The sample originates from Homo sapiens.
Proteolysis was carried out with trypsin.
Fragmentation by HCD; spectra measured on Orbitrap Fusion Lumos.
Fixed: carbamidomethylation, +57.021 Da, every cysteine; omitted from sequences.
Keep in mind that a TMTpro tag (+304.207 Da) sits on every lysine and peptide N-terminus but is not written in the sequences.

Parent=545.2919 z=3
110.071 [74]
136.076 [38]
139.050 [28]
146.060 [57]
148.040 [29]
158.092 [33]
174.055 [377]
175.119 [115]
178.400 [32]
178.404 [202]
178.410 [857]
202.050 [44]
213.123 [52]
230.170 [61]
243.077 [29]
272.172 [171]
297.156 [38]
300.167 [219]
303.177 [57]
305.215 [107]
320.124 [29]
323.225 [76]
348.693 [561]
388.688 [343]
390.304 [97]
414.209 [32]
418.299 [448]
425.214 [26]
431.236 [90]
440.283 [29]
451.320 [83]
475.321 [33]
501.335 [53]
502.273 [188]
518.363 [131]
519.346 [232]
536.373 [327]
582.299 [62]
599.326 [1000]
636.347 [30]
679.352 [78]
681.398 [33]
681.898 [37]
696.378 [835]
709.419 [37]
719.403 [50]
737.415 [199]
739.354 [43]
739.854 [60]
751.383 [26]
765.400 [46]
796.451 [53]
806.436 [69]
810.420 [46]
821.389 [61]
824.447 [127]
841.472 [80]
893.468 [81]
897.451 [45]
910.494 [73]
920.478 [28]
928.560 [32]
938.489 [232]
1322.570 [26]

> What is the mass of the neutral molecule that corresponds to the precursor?
1632.854 Da, calculated as (m/z − 1.00728) × 3.

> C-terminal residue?
Arginine, written R.

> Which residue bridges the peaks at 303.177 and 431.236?
The separation is 128.059, consistent with glutamine (Q) at residue mass 128.059.

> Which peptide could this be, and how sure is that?
ITW[Dioxidation]SNPPAQGAR
P(correct): 90%

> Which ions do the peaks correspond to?
y6: 599.326
y7: 696.378
y7++: 348.693
b1: 418.299
b2: 519.346
b5: 938.489
y6++: 300.167
b3: 737.415
y5: 502.273
b4: 824.447
y1: 175.119
cleaved tag: 305.215
a1: 390.304
y4: 431.236
y7-NH3: 679.352
a5: 910.494
b4-H2O: 806.436
y6-NH3: 582.299
y3: 303.177
a4: 796.451
b2-H2O: 501.335
b3-H2O: 719.403
y8: 810.420
y9: 897.451
internal PAQ: 297.156
a3: 709.419
y1-NH3: 158.092
y4-NH3: 414.209
internal TW[Dioxidation]: 320.124
b5-H2O: 920.478
internal PAQGA: 425.214

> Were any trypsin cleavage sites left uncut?
Count: 0.

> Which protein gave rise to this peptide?
Aspartate aminotransferase, cytoplasmic (GOT1, P17174), residues 294 to 305.